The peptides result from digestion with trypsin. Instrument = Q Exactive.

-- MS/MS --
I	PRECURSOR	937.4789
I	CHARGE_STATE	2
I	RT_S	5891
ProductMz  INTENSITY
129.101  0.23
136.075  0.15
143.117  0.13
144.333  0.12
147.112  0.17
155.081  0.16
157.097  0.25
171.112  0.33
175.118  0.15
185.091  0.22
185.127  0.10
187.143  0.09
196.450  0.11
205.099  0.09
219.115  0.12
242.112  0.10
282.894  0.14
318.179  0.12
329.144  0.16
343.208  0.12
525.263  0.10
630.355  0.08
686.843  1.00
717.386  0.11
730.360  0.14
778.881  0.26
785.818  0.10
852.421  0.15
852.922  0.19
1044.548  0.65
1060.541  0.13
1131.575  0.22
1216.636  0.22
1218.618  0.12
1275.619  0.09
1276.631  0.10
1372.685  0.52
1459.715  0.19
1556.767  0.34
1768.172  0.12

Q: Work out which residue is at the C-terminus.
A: R = arginine.

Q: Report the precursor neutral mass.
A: 1872.943 Da; that is (m/z − 1.00728) times 2.

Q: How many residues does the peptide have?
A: Length: 19 residues.

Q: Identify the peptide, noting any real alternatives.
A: VAFPSPGSSPVMSSVTPAR
Confidence: 99%

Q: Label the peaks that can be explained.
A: 686.84 [y14^2], 1044.55 [y10], 1372.69 [y14], 1556.77 [y16], 171.11 [b2], 778.88 [y16^2], 157.10 [int PS-CO], 1131.58 [y11], 185.09 [int PS], 852.92 [y17^2 13C], 1459.72 [y15], 155.08 [int PG], 329.14 [int SPGS], 852.42 [y17^2], 175.12 [y1], 730.36 [y15^2], 143.12 [a2], 343.21 [y3], 318.18 [b3], 1218.62 [y12], 717.39 [y7], 1276.63 [y13 13C], 242.11 [int SPG], 525.26 [int PGSSPV], 1275.62 [y13], 630.36 [y6]

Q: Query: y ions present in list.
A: y1, y3, y6, y7, y10, y11, y12, y13, y14, y15, y16 and y17.

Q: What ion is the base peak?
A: The m/z 686.843 peak is y14^2, meaning the last 14 residues (PGSSPVMSSVTPAR), charge 2+.

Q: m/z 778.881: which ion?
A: m/z 778.881 corresponds to y16^2, i.e. the last 16 residues (PSPGSSPVMSSVTPAR), charge 2+.

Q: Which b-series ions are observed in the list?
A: b2 and b3.